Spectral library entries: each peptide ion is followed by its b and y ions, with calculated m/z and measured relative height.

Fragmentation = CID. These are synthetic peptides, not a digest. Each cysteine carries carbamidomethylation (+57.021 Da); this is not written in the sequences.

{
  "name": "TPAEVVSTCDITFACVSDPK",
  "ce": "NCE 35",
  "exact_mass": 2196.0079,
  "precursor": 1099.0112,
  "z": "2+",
  "peaks": {"359.193": [4, "y3"], "399.187": [8, "b4"], "446.225": [10, "y4"], "498.256": [21, "b5"], "545.293": [6, "y5"], "569.284": [8, "y10 2+"], "597.324": [32, "b6"], "684.356": [5, "b7"], "705.324": [31, "y6"], "706.813": [10, "y12 2+"], "757.337": [3, "y13 2+"], "776.361": [40, "y7"], "785.404": [4, "b8"], "800.853": [1, "y14 2+"], "850.387": [2, "y15 2+"], "899.921": [2, "y16 2+"], "923.429": [36, "y8"], "945.435": [4, "b9"], "964.442": [5, "y17 2+"], "999.961": [2, "y18 2+"], "1024.477": [63, "y9"], "1048.487": [4, "y19 2+"], "1060.462": [20, "b10"], "1137.561": [21, "y10"], "1173.546": [21, "b11"], "1252.588": [30, "y11"], "1274.593": [9, "b12"], "1412.618": [53, "y12"], "1421.662": [10, "b13"], "1492.699": [13, "b14"], "1513.666": [38, "y13"], "1600.698": [100, "y14"], "1652.729": [4, "b15"], "1699.767": [33, "y15"], "1751.798": [7, "b16"], "1798.835": [11, "y16"], "1838.830": [5, "b17"], "1953.857": [47, "b18"]}
}

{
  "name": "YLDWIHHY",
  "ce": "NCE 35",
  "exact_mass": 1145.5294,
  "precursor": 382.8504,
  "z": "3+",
  "peaks": {"182.081": [14, "y1"], "228.603": [2, "y3 2+"], "277.155": [14, "b2"], "319.140": [3, "y2"], "392.182": [2, "b3"], "435.698": [100, "y6 2+"], "456.199": [13, "y3"], "483.235": [13, "b7 2+"], "492.240": [60, "y7 2+"], "569.283": [7, "y4"], "578.261": [2, "b4"], "755.362": [2, "y5"]}
}

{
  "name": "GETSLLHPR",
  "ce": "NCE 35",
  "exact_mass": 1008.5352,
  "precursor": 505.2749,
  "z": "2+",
  "peaks": {"175.119": [27, "y1"], "187.071": [10, "b2"], "272.172": [71, "y2"], "288.119": [17, "b3"], "318.203": [10, "y5 2+"], "361.719": [22, "y6 2+"], "369.693": [7, "b7 2+"], "375.151": [15, "b4"], "409.231": [90, "y3"], "412.243": [100, "y7 2+"], "418.219": [17, "b8 2+"], "476.764": [37, "y8 2+"], "488.235": [68, "b5"], "522.315": [78, "y4"], "601.319": [17, "b6"], "635.399": [24, "y5"], "722.431": [39, "y6"], "738.378": [63, "b7"], "823.478": [17, "y7"], "835.431": [7, "b8"]}
}

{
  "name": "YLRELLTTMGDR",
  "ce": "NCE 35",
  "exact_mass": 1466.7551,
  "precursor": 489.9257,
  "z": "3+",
  "peaks": {"175.119": [2, "y1"], "239.608": [1, "y4 2+"], "290.146": [5, "y2"], "338.195": [2, "b5 2+"], "340.655": [6, "y6 2+"], "347.167": [23, "y3"], "394.737": [9, "b6 2+"], "433.256": [5, "b3"], "445.261": [8, "b7 2+"], "478.208": [100, "y4"], "495.785": [2, "b8 2+"], "561.305": [12, "b9 2+"], "562.298": [3, "b4"], "579.255": [13, "y5"], "589.816": [1, "b10 2+"], "596.311": [3, "y10 2+"], "675.382": [3, "b5"], "680.303": [9, "y6"], "788.466": [8, "b6"], "889.514": [3, "b7"], "990.562": [2, "b8"]}
}

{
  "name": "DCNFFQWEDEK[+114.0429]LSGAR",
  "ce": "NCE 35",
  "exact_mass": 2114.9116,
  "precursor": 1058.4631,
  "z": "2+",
  "peaks": {"303.178": [3, "y3"], "390.210": [37, "y4"], "503.294": [30, "y5"], "537.176": [36, "b4"], "652.815": [2, "y10 2+"], "684.245": [18, "b5"], "716.844": [2, "y11 2+"], "745.432": [34, "y6"], "790.379": [7, "y12 2+"], "807.320": [1, "b11 2+"], "812.303": [14, "b6"], "863.913": [17, "y13 2+"], "874.474": [42, "y7"], "920.934": [24, "y14 2+"], "935.889": [3, "b14 2+"], "971.407": [5, "b15 2+"], "989.501": [57, "y8"], "998.383": [21, "b7"], "1000.950": [19, "y15 2+"], "1118.544": [63, "y9"], "1127.425": [13, "b8"], "1242.452": [11, "b9"], "1304.623": [100, "y10"], "1371.495": [8, "b10"], "1432.682": [38, "y11"], "1579.750": [42, "y12"], "1613.633": [10, "b11"], "1726.818": [14, "y13"], "1813.749": [5, "b13"], "1840.861": [1, "y14"], "1941.807": [5, "b15"]}
}

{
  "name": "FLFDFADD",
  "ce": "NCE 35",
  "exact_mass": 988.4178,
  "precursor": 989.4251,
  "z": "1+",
  "peaks": {"408.228": [5, "b3"], "467.177": [6, "y4"], "523.255": [15, "b4"], "582.204": [7, "y5"], "670.324": [36, "b5"], "729.273": [22, "y6"], "741.361": [54, "b6"], "842.357": [3, "y7"], "856.388": [100, "b7"]}
}

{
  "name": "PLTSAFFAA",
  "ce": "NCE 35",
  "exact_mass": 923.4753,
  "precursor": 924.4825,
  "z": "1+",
  "peaks": {"312.192": [6, "b3"], "399.224": [3, "b4"], "470.261": [9, "b5"], "526.266": [3, "y5"], "613.298": [3, "y6"], "617.329": [47, "b6"], "714.346": [6, "y7"], "764.398": [61, "b7"], "835.435": [100, "b8"]}
}

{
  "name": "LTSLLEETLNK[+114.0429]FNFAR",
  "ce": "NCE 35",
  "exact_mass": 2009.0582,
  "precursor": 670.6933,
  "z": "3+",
  "peaks": {"197.116": [1, "y3 2+"], "215.139": [4, "b2"], "246.156": [1, "y2"], "393.224": [4, "y3"], "415.255": [2, "b4"], "448.741": [3, "y6 2+"], "505.762": [9, "y7 2+"], "507.267": [7, "y4"], "528.339": [5, "b5"], "562.304": [8, "y8 2+"], "612.828": [8, "y9 2+"], "654.336": [13, "y5"], "657.382": [5, "b6"], "677.349": [2, "y10 2+"], "741.870": [23, "y11 2+"], "752.406": [2, "b12 2+"], "786.424": [2, "b7"], "798.412": [21, "y12 2+"], "809.428": [3, "b13 2+"], "854.954": [11, "y13 2+"], "882.962": [8, "b14 2+"], "887.472": [2, "b8"], "896.474": [2, "y6"], "898.471": [100, "y14 2+"], "918.481": [1, "b15 2+"], "948.994": [10, "y15 2+"], "1000.556": [1, "b9"], "1010.517": [2, "y7"]}
}

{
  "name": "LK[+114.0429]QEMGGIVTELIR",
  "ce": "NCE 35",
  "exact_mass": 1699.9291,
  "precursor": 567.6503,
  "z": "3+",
  "peaks": {"175.119": [5, "y1"], "201.147": [3, "y3 2+"], "242.648": [10, "b3 2+"], "265.668": [1, "y4 2+"], "288.203": [26, "y2"], "316.192": [7, "y5 2+"], "356.229": [22, "b2"], "365.727": [34, "y6 2+"], "372.689": [3, "b5 2+"], "401.287": [22, "y3"], "422.269": [8, "y7 2+"], "429.711": [5, "b7 2+"], "450.779": [3, "y8 2+"], "479.290": [4, "y9 2+"], "484.288": [5, "b3"], "486.253": [70, "b8 2+"], "530.330": [50, "y4"], "535.787": [98, "b9 2+"], "544.810": [2, "y10 2+"], "586.311": [35, "b10 2+"], "613.330": [5, "b4"], "631.377": [91, "y5"], "650.832": [23, "b11 2+"], "673.361": [7, "y12 2+"], "707.374": [58, "b12 2+"], "730.446": [100, "y6"], "744.371": [10, "b5"], "763.916": [42, "b13 2+"], "801.392": [4, "b6"], "843.530": [3, "y7"], "858.414": [17, "b7"], "900.551": [2, "y8"], "957.573": [4, "y9"], "971.498": [22, "b8"], "1070.566": [2, "b9"]}
}

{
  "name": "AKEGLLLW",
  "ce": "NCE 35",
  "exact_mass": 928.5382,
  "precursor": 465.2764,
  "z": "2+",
  "peaks": {"200.139": [12, "b2"], "205.097": [57, "y1"], "318.181": [36, "y2"], "329.182": [3, "b3"], "363.231": [5, "b7 2+"], "386.203": [5, "b4"], "429.758": [1, "y7 2+"], "431.265": [14, "y3"], "499.287": [19, "b5"], "544.349": [4, "y4"], "601.371": [4, "y5"], "612.372": [37, "b6"], "725.456": [100, "b7"], "730.413": [27, "y6"], "858.508": [2, "y7"]}
}

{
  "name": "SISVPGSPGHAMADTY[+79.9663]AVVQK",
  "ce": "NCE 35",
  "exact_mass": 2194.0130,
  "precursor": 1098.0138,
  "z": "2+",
  "peaks": {"374.240": [7, "y3"], "473.308": [3, "y4"], "544.345": [5, "y5"], "628.330": [2, "b7"], "704.830": [1, "b15 2+"], "707.315": [5, "y12 2+"], "735.826": [5, "y13 2+"], "782.404": [1, "b9"], "784.352": [26, "y14 2+"], "787.375": [4, "y6"], "827.868": [9, "y15 2+"], "856.379": [18, "y16 2+"], "888.423": [22, "y7"], "904.906": [100, "y17 2+"], "919.463": [4, "b10"], "954.440": [17, "y18 2+"], "960.932": [1, "b19 2+"], "990.500": [7, "b11"], "997.956": [19, "y19 2+"], "1003.450": [9, "y8"], "1054.498": [1, "y20 2+"], "1074.487": [12, "y9"], "1121.541": [4, "b12"], "1192.578": [4, "b13"], "1205.527": [12, "y10"], "1276.564": [12, "y11"], "1307.605": [10, "b14"], "1408.653": [2, "b15"], "1413.623": [4, "y12"], "1470.645": [6, "y13"], "1567.698": [22, "y14"], "1651.682": [1, "b16"], "1654.729": [2, "y15"], "1711.751": [4, "y16"], "1722.719": [2, "b17"], "1808.804": [13, "y17"], "1821.788": [6, "b18"], "1920.856": [8, "b19"]}
}

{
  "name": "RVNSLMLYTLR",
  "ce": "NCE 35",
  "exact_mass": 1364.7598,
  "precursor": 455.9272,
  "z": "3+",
  "peaks": {"175.119": [10, "y1"], "276.661": [24, "y4 2+"], "285.672": [14, "b5 2+"], "288.203": [10, "y2"], "333.203": [33, "y5 2+"], "351.192": [29, "b6 2+"], "389.251": [33, "y3"], "398.723": [48, "y6 2+"], "407.734": [86, "b7 2+"], "489.265": [24, "b8 2+"], "539.789": [14, "b9 2+"], "552.314": [100, "y4"], "570.336": [43, "b5"], "596.331": [5, "b10 2+"], "665.398": [29, "y5"], "701.376": [48, "b6"], "796.439": [19, "y6"], "814.460": [19, "b7"]}
}